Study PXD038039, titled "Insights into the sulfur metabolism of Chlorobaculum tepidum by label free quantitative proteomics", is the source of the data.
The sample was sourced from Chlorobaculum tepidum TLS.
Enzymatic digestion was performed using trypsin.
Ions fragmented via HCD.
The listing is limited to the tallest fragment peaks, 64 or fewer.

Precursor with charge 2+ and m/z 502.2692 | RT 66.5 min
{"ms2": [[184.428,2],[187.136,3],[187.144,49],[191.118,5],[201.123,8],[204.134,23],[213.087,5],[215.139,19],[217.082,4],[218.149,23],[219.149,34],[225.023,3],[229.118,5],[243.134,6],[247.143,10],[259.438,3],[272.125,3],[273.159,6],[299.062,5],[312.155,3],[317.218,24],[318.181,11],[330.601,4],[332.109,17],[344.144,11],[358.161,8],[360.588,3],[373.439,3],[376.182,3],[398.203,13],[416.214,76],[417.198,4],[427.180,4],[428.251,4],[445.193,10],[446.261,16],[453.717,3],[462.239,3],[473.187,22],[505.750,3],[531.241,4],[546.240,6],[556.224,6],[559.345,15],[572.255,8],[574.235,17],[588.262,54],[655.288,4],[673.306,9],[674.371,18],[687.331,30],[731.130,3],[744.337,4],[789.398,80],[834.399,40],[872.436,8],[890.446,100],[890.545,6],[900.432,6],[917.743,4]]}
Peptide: ITDDIEVAK
Estimated confidence: 99%
PTMs: none; Molecular formula: C43H74N10O17; Precursor error: +0.5 ppm; Species: Chlorobaculum tepidum; Precursor neutral mass: 1002.524 Da; Order taken from the database: A8-K9
Interpreted peaks: {"187.144": "a2", "201.123": "y2-NH3", "215.139": "b2", "217.082": "internal TD", "218.149": "y2", "229.118": "internal DI", "243.134": "internal IE", "312.155": "b3-H2O", "317.218": "y3", "332.109": "internal TDD", "344.144": "internal DDI", "358.161": "internal DIE", "417.198": "a4", "427.180": "b4-H2O", "428.251": "y4-H2O", "445.193": "b4", "446.261": "y4", "473.187": "internal DDIE", "559.345": "y5", "674.371": "y6", "789.398": "y7", "872.436": "y8-H2O", "890.446": "y8"}